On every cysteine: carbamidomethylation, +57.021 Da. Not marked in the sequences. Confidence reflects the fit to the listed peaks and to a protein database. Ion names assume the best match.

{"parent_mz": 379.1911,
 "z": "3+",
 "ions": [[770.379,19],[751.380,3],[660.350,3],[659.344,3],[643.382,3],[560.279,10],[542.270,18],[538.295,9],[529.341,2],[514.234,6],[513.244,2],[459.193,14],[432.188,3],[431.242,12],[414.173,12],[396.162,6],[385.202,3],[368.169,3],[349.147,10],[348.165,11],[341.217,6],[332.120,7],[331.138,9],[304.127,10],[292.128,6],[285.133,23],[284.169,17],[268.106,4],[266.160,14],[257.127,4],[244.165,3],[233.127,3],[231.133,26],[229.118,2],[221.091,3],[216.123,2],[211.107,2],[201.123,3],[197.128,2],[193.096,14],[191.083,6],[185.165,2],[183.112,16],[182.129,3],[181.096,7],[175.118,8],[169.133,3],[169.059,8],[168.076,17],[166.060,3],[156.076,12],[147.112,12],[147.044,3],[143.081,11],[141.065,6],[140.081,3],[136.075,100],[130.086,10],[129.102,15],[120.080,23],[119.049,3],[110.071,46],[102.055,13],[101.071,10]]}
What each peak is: {"a1": 101.071, "imm E": 102.055, "imm H": 110.071, "imm F": 120.080, "y1-H2O": 129.102, "y1-NH3": 130.086, "imm Y": 136.075, "y1": 147.112, "b2-H2O": 168.076, "b2-NH3": 169.059, "internal GY-CO": 193.096, "internal VE-CO": 201.123, "internal VE-H2O": 211.107, "y3²⁺": 216.123, "internal GY": 221.091, "internal VE": 229.118, "y2-H2O": 266.160, "y2": 284.169, "internal FH": 285.133, "internal YQ": 292.128, "b3-H2O": 331.138, "b3-NH3": 332.120, "b3": 349.147, "y6-H2O²⁺": 385.202, "internal EFH-H2O": 396.162, "internal EFH": 414.173, "y3": 431.242, "b4-H2O": 459.193, "internal VEFH": 513.244, "y4-H2O": 542.270, "y4": 560.279, "y5": 659.344, "y6-NH3": 770.379}
Assignment: QGYQVEFHK, probability 99%
PTMs: none; Molecular formula: C52H74N14O15; Bonds covered: 6 of 8; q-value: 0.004; Protein match: 2-oxoglutarate reductase (DASC09_017610, A0AAV5QID5); Position in protein: 76-84; Precursor neutral mass: 1134.551 Da

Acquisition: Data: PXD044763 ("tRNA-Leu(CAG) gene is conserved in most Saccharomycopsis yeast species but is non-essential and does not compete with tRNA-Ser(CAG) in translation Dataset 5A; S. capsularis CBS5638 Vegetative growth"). The sample under study is from Saccharomycopsis capsularis. Enzyme used for proteolysis: trypsin. Measurements were performed with Q Exactive as the instrument. Where isotope peaks gave a fragment's charge, it was converted to its singly charged m/z.